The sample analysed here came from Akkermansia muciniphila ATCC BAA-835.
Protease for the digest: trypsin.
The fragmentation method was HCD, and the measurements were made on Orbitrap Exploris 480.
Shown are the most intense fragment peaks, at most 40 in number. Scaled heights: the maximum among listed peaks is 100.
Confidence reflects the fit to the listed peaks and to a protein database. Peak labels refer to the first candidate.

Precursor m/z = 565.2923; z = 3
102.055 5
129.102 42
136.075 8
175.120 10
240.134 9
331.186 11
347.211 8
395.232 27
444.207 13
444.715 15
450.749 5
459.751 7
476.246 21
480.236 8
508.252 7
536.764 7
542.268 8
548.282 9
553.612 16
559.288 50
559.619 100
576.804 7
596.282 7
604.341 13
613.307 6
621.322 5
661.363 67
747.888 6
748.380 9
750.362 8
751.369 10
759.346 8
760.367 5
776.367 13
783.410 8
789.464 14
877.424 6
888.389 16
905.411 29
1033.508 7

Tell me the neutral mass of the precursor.
1692.855 Da, from (m/z − 1.00728) × 3.

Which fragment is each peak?
y1 +R (175.120), y4 +ETA (476.246), y5 +K (604.341), y6 +G (661.363), y6^2 (331.186), y7 +K (789.464), y7^2 (395.232), y8^2 +E (459.751), y10^2 +AY (576.804), y13^2 +ARD (747.888), y14^2 +A (783.410), b5 (542.268), b6 +A (613.307), b7 +Y (776.367), b8 +E (905.411), b9 +K (1033.508), y8-H2O^2 (450.749), b6-NH3 (596.282), b7-NH3 (759.346), b8-NH3 (888.389), b8-H2O^2 (444.207), b9-H2O^2 (508.252), b10-H2O^2 (536.764), b14-H2O^2 (751.369), p-H2O^3 (559.288), p-NH3^3 (559.619), imm(E) (102.055), imm(Y) (136.075)

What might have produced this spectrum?
QAARDAYEKGKETAR
Conf.: 99%

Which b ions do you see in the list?
b5, b6, b7, b8 and b9.